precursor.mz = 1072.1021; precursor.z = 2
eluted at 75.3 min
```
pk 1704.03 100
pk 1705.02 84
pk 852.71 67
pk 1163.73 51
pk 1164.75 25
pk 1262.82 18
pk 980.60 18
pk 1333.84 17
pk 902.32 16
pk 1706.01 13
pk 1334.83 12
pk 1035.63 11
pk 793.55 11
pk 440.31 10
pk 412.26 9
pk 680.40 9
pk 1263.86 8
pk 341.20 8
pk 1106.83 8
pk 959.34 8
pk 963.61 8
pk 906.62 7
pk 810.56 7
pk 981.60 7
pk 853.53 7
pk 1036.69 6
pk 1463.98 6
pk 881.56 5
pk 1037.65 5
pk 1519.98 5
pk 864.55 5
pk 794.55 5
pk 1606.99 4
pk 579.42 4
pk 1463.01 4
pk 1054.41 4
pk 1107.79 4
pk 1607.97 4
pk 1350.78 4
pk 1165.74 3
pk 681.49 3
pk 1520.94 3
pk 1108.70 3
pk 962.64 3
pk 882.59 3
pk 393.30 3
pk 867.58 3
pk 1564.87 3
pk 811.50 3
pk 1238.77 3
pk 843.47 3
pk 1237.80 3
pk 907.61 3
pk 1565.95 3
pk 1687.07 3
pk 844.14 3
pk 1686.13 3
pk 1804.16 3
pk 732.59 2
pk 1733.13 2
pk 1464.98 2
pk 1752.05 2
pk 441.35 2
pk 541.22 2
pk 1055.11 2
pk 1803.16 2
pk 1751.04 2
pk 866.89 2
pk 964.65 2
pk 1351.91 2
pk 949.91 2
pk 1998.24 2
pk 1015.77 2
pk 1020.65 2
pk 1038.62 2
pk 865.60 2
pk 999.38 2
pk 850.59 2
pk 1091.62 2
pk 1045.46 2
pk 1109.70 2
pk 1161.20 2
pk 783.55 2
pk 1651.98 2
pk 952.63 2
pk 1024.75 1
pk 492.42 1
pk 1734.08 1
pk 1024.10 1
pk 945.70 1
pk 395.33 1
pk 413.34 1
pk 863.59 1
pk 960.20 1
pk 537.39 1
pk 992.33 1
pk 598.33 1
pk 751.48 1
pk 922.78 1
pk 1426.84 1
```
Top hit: LLNVPSGEAVGAEILTSVFVK
Match probability: 99%
Competing matches: n/a
Formula: C98H163N23O30 | Theoretical neutral mass: 2142.1936 Da | Precursor mass error: -1.9 ppm | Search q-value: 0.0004 | Neutral mass: 2142.190 Da | Order not fixed by the main ion series: L1-N3, F19-K21
Fragment ions:
1704.03	y17
1705.02	y17 13C
852.71	y17++
1163.73	y11
1164.75	y11 13C
1262.82	y12
980.60	b10
1333.84	y13
902.32	y18++
1334.83	y13 13C
1035.63	y9
793.55	y7
440.31	b4
412.26	a4
680.40	y6
1263.86	y12 13C
341.20	b3
1106.83	y10
963.61	b10-NH3
906.62	y8
810.56	b8
981.60	b10 13C
1036.69	y9 13C
1463.98	b15
881.56	b9
1037.65	b11
1519.98	y15
864.55	b9-NH3
794.55	y7 13C
1606.99	y16
579.42	y5
1463.01	y14
1107.79	y10 13C
1607.97	y16 13C
1350.78	b14
681.49	b7
1520.94	y15 13C
1108.70	b12
962.64	b10-H2O
882.59	b9 13C
393.30	y3
1564.87	b16
811.50	b8 13C
1237.80	b13
907.61	y8 13C
1565.95	b16 13C
1804.16	y18 13C
1733.13	b18-H2O
1464.98	b15 13C
1752.05	b18 13C
441.35	b4 13C
1803.16	y18
1751.04	b18
964.65	b10-NH3 13C
1351.91	b14 13C
1038.62	b11 13C
865.60	b9-NH3 13C
1109.70	b12 13C
1651.98	b17
492.42	y4
537.39	b5

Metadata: The sample: run type: fraction series; organism: Methanosaeta and Candidatus Velamenicoccus archaeovorus (enrichment culture); material: cells; medium: methanogenic medium with limonene as carbon source; fraction: gel slice 10. The proteins underwent trypsin digestion. Mass spectrometer LTQ Orbitrap Velos, fragmentation CID. Low-resolution MS/MS; allow 0.5 m/z on fragment masses.